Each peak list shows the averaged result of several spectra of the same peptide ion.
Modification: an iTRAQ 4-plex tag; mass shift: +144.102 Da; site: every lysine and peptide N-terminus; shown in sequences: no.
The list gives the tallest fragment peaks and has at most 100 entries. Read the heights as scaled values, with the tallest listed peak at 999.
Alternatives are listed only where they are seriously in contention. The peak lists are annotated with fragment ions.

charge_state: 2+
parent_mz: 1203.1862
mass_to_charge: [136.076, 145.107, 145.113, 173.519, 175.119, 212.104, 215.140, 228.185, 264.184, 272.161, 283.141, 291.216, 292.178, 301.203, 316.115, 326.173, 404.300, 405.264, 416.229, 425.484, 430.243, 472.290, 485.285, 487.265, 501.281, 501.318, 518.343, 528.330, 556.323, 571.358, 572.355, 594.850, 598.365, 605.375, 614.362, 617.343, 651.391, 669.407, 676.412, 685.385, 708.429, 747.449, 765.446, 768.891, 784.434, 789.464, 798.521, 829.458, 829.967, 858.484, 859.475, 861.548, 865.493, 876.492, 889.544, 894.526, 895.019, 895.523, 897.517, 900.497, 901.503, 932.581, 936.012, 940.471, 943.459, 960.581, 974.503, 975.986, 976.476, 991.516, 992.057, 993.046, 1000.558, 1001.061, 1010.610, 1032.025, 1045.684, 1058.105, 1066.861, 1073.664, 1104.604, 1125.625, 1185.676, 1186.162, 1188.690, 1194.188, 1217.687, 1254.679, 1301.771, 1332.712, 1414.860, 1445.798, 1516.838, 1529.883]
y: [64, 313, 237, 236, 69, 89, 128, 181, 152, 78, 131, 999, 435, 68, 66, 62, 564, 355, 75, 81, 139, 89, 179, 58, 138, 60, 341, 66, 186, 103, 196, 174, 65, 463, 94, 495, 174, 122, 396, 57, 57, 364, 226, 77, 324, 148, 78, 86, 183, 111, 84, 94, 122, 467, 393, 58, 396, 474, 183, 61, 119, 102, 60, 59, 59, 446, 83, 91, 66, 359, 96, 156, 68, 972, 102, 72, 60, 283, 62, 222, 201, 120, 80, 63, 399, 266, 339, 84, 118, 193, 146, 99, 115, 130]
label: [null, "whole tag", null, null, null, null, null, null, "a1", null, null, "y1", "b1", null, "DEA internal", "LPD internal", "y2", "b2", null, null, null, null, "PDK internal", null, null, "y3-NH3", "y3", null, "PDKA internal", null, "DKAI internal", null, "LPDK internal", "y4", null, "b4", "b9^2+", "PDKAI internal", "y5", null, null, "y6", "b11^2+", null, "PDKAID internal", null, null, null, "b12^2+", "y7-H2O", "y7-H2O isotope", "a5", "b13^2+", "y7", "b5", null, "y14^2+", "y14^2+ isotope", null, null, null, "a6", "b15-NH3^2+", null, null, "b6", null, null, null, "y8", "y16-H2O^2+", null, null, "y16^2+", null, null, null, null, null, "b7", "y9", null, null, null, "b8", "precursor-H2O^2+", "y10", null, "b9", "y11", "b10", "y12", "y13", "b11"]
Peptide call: FLPDKAIDLIDEAASNLK
Posterior probability: 99%
PTMs: only the fixed ones | Explained intensity: 74% | Cleavages seen: 16 of 17

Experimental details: Sampled organism(s): Plasmodium falciparum. Frag. method: HCD.